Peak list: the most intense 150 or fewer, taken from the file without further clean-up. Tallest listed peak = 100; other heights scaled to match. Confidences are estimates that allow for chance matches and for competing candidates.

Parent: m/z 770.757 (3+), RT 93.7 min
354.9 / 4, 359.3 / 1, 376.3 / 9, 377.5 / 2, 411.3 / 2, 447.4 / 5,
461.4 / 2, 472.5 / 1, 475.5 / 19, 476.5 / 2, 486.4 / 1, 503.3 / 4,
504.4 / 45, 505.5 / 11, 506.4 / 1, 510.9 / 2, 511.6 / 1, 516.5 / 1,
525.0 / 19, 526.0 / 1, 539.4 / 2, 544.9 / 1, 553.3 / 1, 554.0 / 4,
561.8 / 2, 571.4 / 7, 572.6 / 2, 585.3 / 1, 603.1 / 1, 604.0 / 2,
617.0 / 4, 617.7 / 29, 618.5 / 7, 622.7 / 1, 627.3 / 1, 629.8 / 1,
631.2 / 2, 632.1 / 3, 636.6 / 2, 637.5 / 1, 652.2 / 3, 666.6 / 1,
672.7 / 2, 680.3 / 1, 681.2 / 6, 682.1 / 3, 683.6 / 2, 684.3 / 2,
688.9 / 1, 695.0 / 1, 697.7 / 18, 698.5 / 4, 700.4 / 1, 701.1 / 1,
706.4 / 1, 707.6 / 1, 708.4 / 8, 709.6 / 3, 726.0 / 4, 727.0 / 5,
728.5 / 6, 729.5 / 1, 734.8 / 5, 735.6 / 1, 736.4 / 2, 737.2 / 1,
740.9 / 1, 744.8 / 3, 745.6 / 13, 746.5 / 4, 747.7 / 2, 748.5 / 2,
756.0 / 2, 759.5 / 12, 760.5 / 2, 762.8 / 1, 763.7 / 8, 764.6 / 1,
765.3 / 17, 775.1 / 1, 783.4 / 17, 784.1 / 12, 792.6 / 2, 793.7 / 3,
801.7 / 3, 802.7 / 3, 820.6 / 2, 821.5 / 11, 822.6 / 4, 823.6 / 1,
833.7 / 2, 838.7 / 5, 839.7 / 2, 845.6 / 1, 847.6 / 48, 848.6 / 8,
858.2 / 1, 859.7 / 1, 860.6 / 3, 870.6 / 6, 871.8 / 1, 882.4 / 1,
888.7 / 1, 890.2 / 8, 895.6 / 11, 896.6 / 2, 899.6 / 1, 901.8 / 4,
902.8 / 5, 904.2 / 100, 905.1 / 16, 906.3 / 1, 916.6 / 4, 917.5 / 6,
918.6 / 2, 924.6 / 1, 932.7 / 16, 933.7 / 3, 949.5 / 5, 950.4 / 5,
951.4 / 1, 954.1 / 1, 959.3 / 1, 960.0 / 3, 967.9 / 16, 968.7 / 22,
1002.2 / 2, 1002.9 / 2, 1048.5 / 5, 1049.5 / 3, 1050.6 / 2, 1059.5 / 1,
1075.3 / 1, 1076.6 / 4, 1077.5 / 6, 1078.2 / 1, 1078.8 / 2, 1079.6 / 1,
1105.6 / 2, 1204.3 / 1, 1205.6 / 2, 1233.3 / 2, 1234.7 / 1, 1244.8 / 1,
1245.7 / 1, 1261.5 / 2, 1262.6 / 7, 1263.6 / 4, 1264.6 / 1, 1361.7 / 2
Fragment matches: 376.3: y1 | 447.4: y2 | 504.4: y3 | 745.6: y5 | 860.6: y6 | 917.5: y7 | 632.1: y10^2 | 870.6: y14^2 | 571.4: b3 | 708.4: b4 | 821.5: b5 | 475.5: b6^2 | 525.0: b7^2 | 617.7: b9^2 | 697.7: b10^2 | 726.0: b11^2 | 783.4: b12^2 | 847.6: b13^2 | 904.2: b14^2 | 932.7: b15^2 | 728.5: y5-NH3 | 377.5: y1 iso1 | 505.5: y3 iso1 | 572.6: b3 iso1 | 709.6: b4 iso1 | 729.5: y5-NH3 iso1 | 746.5: y5 iso1 | 822.6: b5 iso1 | 918.6: y7 iso1
Top hit: (+229.16)-EIVHIQVGQC(+57.02)GN(+0.98)QIGAK(+229.16)
Match probability: 0.75
Next best: (+229.16)-EIVHIQVGQC(+57.02)GNQ(+0.98)IGAK(+229.16) (prob. 0.25)
The peaks do not settle the modification site.

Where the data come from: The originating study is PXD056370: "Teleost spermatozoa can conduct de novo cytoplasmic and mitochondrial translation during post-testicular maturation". The material is from Sparus aurata. Enzyme: trypsin. Which fragmentation method? CID. Fragment tolerance: 0.5 m/z.